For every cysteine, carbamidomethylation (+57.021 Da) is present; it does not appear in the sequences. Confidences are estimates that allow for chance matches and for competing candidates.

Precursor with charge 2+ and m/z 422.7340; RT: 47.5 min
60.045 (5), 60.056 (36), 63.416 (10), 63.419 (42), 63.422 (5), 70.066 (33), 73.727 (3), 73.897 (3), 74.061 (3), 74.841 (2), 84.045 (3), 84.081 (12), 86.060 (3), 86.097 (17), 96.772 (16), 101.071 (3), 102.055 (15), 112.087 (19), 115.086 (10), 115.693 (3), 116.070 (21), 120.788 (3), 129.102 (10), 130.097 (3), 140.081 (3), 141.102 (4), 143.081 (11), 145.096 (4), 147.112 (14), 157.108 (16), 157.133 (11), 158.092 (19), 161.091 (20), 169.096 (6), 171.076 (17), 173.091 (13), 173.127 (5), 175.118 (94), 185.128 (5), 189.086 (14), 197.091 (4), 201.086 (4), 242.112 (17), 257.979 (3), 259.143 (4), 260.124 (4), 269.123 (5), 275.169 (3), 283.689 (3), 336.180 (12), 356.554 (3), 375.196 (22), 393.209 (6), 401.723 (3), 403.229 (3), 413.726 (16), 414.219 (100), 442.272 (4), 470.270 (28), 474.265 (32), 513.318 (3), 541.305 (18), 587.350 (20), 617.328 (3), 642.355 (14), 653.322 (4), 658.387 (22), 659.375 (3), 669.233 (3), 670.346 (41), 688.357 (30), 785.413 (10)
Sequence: RAIEAER
How sure: very likely
PTMs: none
Precursor mass error: -3.3 ppm
Matched intensity: 47%
Bond coverage: 5 of 6
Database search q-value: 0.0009
What each peak is: {"imm E-H2O": 84.045, "imm L/I": 86.097, "imm E": 102.055, "imm R-NH3": 112.087, "y1-H2O": 157.108, "y1-NH3": 158.092, "y1": 175.118, "y3": 375.196, "precursor-H2O++": 413.726, "precursor-NH3++": 414.219, "a4": 442.272, "b4": 470.270, "b5": 541.305, "y5": 617.328, "a6": 642.355, "b6-NH3": 653.322, "b6": 670.346, "y6": 688.357}

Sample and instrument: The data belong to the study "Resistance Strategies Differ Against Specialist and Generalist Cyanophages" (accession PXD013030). Proteins were subjected to digestion with trypsin. Peptides were fragmented with HCD and the spectra were recorded on Q Exactive.